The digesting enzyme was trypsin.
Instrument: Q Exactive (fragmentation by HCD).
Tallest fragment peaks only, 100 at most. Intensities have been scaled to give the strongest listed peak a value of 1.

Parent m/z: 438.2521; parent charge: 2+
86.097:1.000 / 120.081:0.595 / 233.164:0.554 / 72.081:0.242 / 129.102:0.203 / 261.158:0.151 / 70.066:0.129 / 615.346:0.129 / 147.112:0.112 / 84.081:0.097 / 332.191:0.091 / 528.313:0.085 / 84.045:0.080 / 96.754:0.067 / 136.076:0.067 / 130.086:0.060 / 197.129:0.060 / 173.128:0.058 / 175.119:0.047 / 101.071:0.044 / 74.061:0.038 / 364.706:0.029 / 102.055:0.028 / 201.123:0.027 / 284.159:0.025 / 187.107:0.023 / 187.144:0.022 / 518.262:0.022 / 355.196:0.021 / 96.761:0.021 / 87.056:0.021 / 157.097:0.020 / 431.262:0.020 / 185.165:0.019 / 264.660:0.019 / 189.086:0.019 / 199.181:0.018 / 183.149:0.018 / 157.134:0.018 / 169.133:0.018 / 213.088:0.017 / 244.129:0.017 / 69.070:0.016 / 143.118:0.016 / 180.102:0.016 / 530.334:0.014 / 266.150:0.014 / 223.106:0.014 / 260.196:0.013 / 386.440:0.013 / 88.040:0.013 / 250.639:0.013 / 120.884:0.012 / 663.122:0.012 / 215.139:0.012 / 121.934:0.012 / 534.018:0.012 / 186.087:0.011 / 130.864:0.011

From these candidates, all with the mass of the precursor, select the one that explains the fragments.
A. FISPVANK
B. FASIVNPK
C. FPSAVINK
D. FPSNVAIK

Option A.

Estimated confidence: 0.99
Fragment annotation:
ion	m/z
y1 +K	147.112
y3 +AN	332.191
y4 +V	431.262
y5 +P	528.313
y5++	264.660
b2 +FI	261.158
b6	615.346
y1-H2O	129.102
y1-NH3	130.086
y2-NH3	244.129
a2	233.164
internal PV-CO	169.133
internal IS-CO	173.128
internal AN	186.087
internal PV	197.129
internal IS	201.123
internal SPV-H2O	266.150
internal SPV	284.159
internal SPVA	355.196
imm(P)	70.066
imm(V)	72.081
imm(K-NH3)	84.081
imm(L/I)	86.097
imm(N)	87.056
imm(F)	120.081